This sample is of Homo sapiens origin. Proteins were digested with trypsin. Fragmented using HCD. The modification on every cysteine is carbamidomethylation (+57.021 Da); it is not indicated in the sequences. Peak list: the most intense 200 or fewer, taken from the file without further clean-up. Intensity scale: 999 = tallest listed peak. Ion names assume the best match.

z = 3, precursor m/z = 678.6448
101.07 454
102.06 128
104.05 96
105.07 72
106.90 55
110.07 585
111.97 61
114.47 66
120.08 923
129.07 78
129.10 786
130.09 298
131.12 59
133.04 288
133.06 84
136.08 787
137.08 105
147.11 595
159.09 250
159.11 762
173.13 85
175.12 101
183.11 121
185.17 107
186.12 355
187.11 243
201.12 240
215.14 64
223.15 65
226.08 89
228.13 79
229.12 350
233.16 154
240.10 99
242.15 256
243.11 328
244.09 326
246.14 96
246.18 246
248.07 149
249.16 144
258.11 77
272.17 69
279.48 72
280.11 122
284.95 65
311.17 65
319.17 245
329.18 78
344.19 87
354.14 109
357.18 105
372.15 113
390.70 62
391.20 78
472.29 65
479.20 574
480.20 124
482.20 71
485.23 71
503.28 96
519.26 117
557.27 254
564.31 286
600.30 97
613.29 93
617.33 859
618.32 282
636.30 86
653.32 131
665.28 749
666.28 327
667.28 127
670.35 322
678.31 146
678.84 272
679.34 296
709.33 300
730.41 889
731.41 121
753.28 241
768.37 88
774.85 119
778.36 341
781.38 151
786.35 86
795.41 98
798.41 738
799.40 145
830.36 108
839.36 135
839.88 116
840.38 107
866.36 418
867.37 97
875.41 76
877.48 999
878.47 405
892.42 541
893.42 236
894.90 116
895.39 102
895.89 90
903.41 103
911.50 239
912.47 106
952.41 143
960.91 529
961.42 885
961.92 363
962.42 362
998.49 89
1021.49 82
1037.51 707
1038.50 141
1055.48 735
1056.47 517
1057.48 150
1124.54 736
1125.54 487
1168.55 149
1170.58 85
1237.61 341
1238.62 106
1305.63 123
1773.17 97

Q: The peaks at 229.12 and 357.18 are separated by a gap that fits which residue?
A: Observed difference: 128.06. Matching residue: glutamine (Q). Residue mass: 128.06.

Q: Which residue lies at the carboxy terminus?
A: R (arginine).

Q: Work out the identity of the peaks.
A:
- 101.07: imm. Q
- 102.06: imm. E
- 110.07: imm. H
- 133.04: imm. C(cam)
- 136.08: imm. Y
- 137.08: imm. Y+i
- 159.09: imm. W
- 175.12: y1
- 201.12: a2
- 229.12: b2
- 240.10: y4^2
- 319.17: y3
- 329.18: a3
- 354.14: int(QEN-H2O)
- 357.18: b3
- 372.15: int(QEN)
- 391.20: int(IYN)
- 479.20: y4
- 480.20: y4+i
- 653.32: y10^2
- 665.28: y5
- 666.28: y5+i
- 667.28: y5+2i
- 709.33: y11-NH3^2
- 774.85: y12^2
- 778.36: y6
- 830.36: y13-H2O^2
- 839.36: y13^2
- 866.36: b7
- 867.37: b7+i
- 892.42: y7
- 893.42: y7+i
- 894.90: y14-NH3^2
- 903.41: y14^2
- 952.41: y15-NH3^2
- 960.91: y15^2
- 961.42: y15^2+i
- 961.92: y15^2+2i
- 962.42: y15^2+3i
- 1055.48: y8
- 1168.55: y9
- 1305.63: y10

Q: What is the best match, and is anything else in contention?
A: LN[+0.9840]QENEHIYNLWCSGR, almost certain